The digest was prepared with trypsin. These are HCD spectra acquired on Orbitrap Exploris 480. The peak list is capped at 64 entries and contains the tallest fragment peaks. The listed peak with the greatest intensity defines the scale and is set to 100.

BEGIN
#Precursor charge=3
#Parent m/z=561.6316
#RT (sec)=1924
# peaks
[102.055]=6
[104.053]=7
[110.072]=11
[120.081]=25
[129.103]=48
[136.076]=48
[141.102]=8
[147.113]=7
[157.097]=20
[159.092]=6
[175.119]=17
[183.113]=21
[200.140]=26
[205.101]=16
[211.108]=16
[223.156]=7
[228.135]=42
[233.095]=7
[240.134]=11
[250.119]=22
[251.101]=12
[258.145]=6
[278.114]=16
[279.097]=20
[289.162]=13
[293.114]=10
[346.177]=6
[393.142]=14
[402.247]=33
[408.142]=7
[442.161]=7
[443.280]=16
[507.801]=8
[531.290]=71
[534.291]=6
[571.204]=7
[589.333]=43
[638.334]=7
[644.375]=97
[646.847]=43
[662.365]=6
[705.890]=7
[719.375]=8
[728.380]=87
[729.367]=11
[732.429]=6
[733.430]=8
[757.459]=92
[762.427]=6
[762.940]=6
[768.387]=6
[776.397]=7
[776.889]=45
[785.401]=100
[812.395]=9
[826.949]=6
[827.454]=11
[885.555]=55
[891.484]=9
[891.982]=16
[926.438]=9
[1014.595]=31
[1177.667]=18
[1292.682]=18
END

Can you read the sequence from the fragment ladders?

The precursor has m/z 561.6316 and charge 3+, which gives a neutral mass of 1681.873 Da.

Take water plus a proton (19.018) as the start and read the y series from the C-terminus:
y1 175.119: +156.101 = R
y2 289.162: +114.043 = N
y3 402.247: +113.085 = L/I
y4 531.290: +129.043 = E
y5 644.375: +113.085 = L/I
y6 757.459: +113.084 = L/I
y7 885.555: +128.096 = K
y8 1014.595: +129.040 = E
y9 1177.667: +163.072 = Y
y10 1292.682: +115.015 = D
Last y -> MH+ (whole peptide): 390.20 = an unresolved gap

Combined: {390.20}DYEKLLELNR. These steps give only the mass of each gap. L is written for L/I.

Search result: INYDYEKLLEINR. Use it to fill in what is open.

390.20: INY, 390.190 by calculation
Whole peptide: calculated 1681.868 Da, measured 1681.873.

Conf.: 99%
Peak labels: 785.401 [y12^2] | 644.375 [y5] | 757.459 [y6] | 728.380 [y11^2] | 531.290 [y4] | 885.555 [y7] | 136.076 [imm Y] | 776.889 [y12-17^2] | 589.333 [y9^2] | 646.847 [y10^2] | 228.135 [b2] | 402.247 [y3] | 1014.595 [y8] | 200.140 [a2] | 250.119 [NY-28 internal] | 279.097 [YD internal] | 1177.667 [y9] | 1292.682 [y10] | 175.119 [y1] | 211.108 [b2-17] | 278.114 [NY internal] | 443.280 [y7^2] | 393.142 [NYD internal] | 289.162 [y2] | 251.101 [YD-28 internal] | 240.134 [EK-18 internal] | 293.114 [YE internal] | 719.375 [y11-18^2] | 507.801 [y8^2] | 638.334 [y10-17^2] | 408.142 [DYE internal] | 442.161 [YDY internal] | 571.204 [YDYE internal] | 776.397 [y12-18^2] | 534.291 [YEKL internal] | 102.055 [imm E] | 258.145 [EK internal]